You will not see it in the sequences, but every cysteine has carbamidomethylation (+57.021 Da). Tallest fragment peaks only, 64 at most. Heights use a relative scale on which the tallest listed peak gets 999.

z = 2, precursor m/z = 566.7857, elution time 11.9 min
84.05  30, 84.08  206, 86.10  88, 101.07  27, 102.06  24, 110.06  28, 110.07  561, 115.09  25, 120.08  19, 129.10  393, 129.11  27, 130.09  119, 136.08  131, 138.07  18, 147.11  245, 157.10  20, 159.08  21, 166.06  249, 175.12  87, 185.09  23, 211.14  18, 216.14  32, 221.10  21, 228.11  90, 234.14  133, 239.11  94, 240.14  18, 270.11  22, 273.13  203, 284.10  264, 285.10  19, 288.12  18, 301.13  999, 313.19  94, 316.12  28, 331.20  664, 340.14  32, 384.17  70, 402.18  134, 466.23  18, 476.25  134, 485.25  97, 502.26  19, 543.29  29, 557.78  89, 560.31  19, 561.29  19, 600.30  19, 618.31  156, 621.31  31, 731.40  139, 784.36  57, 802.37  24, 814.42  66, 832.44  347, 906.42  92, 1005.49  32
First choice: YHTLGTEPSK
Reliability: 0.99
Mods: none
Elemental formula: C50H77N13O17
Calculated monoisotopic mass: 1131.5560 Da
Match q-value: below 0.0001
Protein: prolyl oligopeptidase (pep, Q1DAS8)
Position in protein: 206-215
Protein's organism: Myxococcus xanthus
Order taken from the database: T6-E7
Fragment ions: 147.11 y1 | 234.14 y2 | 331.20 y3 | 561.29 y5 | 618.31 y6 | 731.40 y7 | 832.44 y8 | 485.25 y9 2+ | 301.13 b2 | 402.18 b3 | 802.37 b7 | 129.10 y1-H2O | 130.09 y1-NH3 | 216.14 y2-H2O | 313.19 y3-H2O | 600.30 y6-H2O | 814.42 y8-H2O | 476.25 y9-H2O 2+ | 384.17 b3-H2O | 784.36 b7-H2O | 273.13 a2 | 557.78 precursor-H2O 2+ | 157.10 int(PS-CO) | 159.08 int(GT) | 185.09 int(PS) | 221.10 int(HT-H2O) | 239.11 int(HT) | 270.11 int(GTE-H2O) | 288.12 int(GTE) | 84.05 immonium E-H2O | 84.08 immonium K-NH3 | 86.10 immonium L/I | 102.06 immonium E | 110.07 immonium H | 136.08 immonium Y

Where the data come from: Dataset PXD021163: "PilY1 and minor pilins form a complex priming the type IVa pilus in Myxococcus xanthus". Sampled organism(s): Myxococcus xanthus DK 1622. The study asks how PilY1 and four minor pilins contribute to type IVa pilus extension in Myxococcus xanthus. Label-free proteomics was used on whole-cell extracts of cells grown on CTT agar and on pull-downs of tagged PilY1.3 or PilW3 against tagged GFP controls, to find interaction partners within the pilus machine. The protease here was trypsin. Data were collected on Q Exactive.